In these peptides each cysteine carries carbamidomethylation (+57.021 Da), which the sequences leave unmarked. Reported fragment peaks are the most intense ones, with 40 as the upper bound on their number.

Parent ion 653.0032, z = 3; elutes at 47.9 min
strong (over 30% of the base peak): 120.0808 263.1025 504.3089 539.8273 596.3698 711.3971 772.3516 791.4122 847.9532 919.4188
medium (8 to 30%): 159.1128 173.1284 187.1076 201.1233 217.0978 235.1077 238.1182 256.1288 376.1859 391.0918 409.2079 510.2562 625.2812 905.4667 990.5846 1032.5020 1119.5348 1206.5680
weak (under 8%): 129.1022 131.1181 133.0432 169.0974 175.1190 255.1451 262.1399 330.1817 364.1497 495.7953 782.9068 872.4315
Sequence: FDLCDDLAPVARQLAPR - confident
PTMs: only the fixed ones | Error: -0.5 ppm | Intensity explained: 63% | Neutral mass: 1955.988 Da
What each peak is: 120.0808 imm(F), 133.0432 imm(C(cam)), 169.0974 internal AP, 175.1190 y1, 235.1077 a2, 255.1451 y2-NH3, 263.1025 b2, 376.1859 b3, 391.0918 internal CDD, 495.7953 y9-NH3^2, 504.3089 y9^2, 539.8273 y10^2, 596.3698 y11^2, 711.3971 y13^2, 791.4122 y14^2, 847.9532 y15^2, 905.4667 y16^2, 990.5846 y9-NH3

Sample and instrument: Frag. method: HCD. Sample: chemically synthesised peptides.